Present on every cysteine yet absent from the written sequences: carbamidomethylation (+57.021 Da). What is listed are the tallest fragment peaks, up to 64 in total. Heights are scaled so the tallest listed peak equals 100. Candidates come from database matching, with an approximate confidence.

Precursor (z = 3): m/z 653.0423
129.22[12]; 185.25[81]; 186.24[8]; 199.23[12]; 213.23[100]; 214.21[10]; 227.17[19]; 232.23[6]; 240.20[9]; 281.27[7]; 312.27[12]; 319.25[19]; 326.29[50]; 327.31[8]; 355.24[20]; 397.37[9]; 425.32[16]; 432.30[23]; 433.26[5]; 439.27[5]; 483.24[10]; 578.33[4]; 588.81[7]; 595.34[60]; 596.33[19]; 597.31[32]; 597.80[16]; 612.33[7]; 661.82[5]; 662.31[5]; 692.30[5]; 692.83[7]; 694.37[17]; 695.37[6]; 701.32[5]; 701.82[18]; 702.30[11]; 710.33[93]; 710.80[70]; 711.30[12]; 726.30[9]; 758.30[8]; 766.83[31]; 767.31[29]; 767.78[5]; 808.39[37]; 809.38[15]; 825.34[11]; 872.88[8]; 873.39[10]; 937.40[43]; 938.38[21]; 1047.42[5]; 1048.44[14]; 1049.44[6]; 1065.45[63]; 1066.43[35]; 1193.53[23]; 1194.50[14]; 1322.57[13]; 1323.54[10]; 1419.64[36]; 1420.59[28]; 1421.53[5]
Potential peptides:
#1 IVLVLPEKQENVYLSGR (confidence 99%)
Precursor mass error: +0.3 ppm; Intensity explained: 73%; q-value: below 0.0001; Protein match: Large ribosomal subunit protein uL4 (rplD, Q110A8); Residues: 154-170; Observed mass: 1956.105 Da
Interpreted peaks:
129.22[12] = unassigned; 185.25[81] = a2; 186.24[8] = unassigned; 199.23[12] = unassigned; 213.23[100] = b2; 214.21[10] = unassigned; 227.17[19] = unassigned; 232.23[6] = y2; 240.20[9] = unassigned; 281.27[7] = unassigned; 312.27[12] = unassigned; 319.25[19] = y3; 326.29[50] = b3; 327.31[8] = unassigned; 355.24[20] = unassigned; 397.37[9] = a4; 425.32[16] = b4; 432.30[23] = y4; 433.26[5] = y4 13C; 439.27[5] = unassigned; 483.24[10] = unassigned; 578.33[4] = y5-NH3; 588.81[7] = unassigned; 595.34[60] = y5; 596.33[19] = y5 13C; 597.31[32] = y10++; 597.80[16] = unassigned; 612.33[7] = unassigned; 661.82[5] = unassigned; 662.31[5] = y11++; 692.30[5] = unassigned; 692.83[7] = unassigned; 694.37[17] = y6; 695.37[6] = y6 13C; 701.32[5] = y12-H2O++; 701.82[18] = unassigned; 702.30[11] = unassigned; 710.33[93] = y12++; 710.80[70] = unassigned; 711.30[12] = unassigned; 726.30[9] = unassigned; 758.30[8] = unassigned; 766.83[31] = y13++; 767.31[29] = unassigned; 767.78[5] = unassigned; 808.39[37] = y7; 809.38[15] = y7 13C; 825.34[11] = unassigned; 872.88[8] = unassigned; 873.39[10] = y15++; 937.40[43] = y8; 938.38[21] = y8 13C; 1047.42[5] = y9-H2O; 1048.44[14] = y9-NH3; 1049.44[6] = y9-NH3 13C; 1065.45[63] = y9; 1066.43[35] = y9 13C; 1193.53[23] = y10; 1194.50[14] = y10 13C; 1322.57[13] = y11; 1323.54[10] = y11 13C; 1419.64[36] = y12; 1420.59[28] = y12 13C; 1421.53[5] = unassigned

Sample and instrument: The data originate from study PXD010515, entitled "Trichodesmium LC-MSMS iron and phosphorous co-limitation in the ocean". Sample organism: Trichodesmium erythraeum IMS101. Conditions of this sample: strain: IMS101. Peptides were generated by digestion with trypsin. Analysis was carried out on Orbitrap Fusion. The fragment scans are low resolution (about ±0.5 m/z).